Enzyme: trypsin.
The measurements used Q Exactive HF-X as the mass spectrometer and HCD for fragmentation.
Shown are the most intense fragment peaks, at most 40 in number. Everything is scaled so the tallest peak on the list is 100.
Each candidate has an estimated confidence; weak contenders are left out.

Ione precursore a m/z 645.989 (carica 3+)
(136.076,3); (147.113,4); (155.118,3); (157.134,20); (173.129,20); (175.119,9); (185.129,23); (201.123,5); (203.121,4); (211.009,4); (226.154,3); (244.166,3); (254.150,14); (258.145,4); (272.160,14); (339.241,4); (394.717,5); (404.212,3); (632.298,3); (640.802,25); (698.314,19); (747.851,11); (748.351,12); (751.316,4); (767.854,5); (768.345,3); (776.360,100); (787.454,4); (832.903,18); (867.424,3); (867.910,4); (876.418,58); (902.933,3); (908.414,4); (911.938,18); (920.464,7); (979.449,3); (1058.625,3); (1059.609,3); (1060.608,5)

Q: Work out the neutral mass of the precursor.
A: 1934.945 Da. Working: subtract the proton mass 1.00728 from the m/z, then multiply by 3.

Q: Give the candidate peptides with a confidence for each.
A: LASIGVDNTEENRQAYR
Certainty: 99%

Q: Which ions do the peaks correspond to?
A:
* 136.076 = imm Y
* 157.134 = a2
* 173.129 = int. SI-CO
* 175.119 = y1
* 185.129 = b2
* 201.123 = int. SI
* 244.166 = a3
* 254.150 = b3-H2O
* 258.145 = int. SIG
* 272.160 = b3
* 404.212 = y6++
* 640.802 = y10++
* 698.314 = y11++
* 747.851 = y12++
* 748.351 = y12++ isotope
* 767.854 = y13-NH3++
* 776.360 = y13++
* 832.903 = y14++
* 867.910 = y15-NH3++
* 876.418 = y15++
* 902.933 = y16-H2O++
* 911.938 = y16++

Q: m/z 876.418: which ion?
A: m/z 876.418 = y15++; the last 15 residues (SIGVDNTEENRQAYR), charge 2+.